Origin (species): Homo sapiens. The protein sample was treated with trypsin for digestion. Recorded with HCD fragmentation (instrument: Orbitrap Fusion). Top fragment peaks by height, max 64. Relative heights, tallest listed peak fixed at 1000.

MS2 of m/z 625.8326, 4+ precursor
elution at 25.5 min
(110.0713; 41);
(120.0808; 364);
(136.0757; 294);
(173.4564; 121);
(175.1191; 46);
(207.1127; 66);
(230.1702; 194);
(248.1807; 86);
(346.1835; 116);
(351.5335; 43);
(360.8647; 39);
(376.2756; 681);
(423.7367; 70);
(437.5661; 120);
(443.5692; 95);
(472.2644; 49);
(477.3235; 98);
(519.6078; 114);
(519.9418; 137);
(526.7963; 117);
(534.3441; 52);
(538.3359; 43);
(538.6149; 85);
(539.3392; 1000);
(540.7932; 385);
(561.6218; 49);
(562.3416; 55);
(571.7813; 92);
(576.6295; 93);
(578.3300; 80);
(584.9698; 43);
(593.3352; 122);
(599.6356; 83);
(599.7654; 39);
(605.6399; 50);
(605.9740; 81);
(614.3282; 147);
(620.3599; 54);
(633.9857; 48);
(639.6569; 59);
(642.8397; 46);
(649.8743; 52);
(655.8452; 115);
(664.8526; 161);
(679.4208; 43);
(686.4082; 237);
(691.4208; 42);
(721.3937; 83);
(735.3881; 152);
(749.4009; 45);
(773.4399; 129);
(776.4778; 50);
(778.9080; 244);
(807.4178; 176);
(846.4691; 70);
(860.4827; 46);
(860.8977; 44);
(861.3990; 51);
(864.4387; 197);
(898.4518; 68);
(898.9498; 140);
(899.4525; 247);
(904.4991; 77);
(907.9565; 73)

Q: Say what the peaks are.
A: 376.2756 = y1 +K[TMT6plex]; 539.3392 = y2 +Y; 686.4082 = y3 +F; 773.4399 = y4 +S; 846.4691 = b5; 423.7367 = b5^2; 472.2644 = b6^2 +P; 540.7932 = b7^2 +H; 360.8647 = b7^3; 614.3282 = b8^2 +F; 664.8526 = b9^2 +T; 443.5692 = b9^3; 721.3937 = b10^2 +L; 778.9080 = b11^2 +D; 519.6078 = b11^3; 807.4178 = b12^2 +G; 538.6149 = b12^3; 864.4387 = b13^2 +N; 576.6295 = b13^3; 907.9565 = b14^2 +S; 605.6399 = b14^3; 655.8452 = b9-H2O^2; 898.9498 = b14-H2O^2; 110.0713 = imm H; 120.0808 = imm F; 136.0757 = imm Y; 230.1702 = tag ion; 519.9418 = b11^3 13C; 605.9740 = b14^3 13C; 899.4525 = b14-H2O^2 13C

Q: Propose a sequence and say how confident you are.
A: [TMT6plex]-FRPSEPHFTLDGNSFYK[TMT6plex]
Conf.: 0.99

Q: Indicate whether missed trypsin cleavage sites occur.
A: Missed cleavages: none.

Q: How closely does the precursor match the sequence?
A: The m/z calculates to 625.8311, so the error is +2.4 ppm.

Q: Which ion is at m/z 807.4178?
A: m/z 807.4178 is due to b12^2, that is, the first 12 residues (FRPSEPHFTLDG), charge 2+.